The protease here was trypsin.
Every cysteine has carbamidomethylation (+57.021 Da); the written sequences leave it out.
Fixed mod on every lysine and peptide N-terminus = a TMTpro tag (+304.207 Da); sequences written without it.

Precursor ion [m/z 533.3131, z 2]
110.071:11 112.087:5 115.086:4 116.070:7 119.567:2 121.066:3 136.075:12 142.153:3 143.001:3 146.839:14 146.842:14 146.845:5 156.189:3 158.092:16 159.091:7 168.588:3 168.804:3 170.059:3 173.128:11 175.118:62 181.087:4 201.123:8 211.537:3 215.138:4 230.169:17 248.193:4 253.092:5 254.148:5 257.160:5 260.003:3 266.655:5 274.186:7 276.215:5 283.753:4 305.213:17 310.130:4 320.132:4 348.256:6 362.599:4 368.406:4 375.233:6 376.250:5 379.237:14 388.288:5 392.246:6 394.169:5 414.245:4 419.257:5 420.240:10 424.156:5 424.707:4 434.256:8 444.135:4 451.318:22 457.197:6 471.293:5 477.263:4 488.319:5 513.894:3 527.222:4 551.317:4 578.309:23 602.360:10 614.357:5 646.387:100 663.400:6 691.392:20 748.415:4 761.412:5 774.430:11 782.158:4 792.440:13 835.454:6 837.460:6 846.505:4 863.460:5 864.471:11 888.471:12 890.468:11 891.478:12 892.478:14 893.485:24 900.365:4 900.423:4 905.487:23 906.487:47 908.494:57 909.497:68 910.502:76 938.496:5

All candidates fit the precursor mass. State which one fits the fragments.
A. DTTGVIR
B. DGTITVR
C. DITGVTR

Candidate B, DGTITVR.

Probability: 0.99
Matched peaks: 112.087 (R-NH3 immonium) | 158.092 (y1-NH3) | 175.118 (y1) | 257.160 (y2-NH3) | 274.186 (y2) | 305.213 (cleaved tag) | 375.233 (y3) | 392.246 (a1) | 420.240 (b1) | 471.293 (y4-NH3) | 477.263 (b2) | 488.319 (y4) | 578.309 (b3) | 646.387 (y6) | 663.400 (a4) | 691.392 (b4) | 774.430 (b5-H2O) | 792.440 (b5)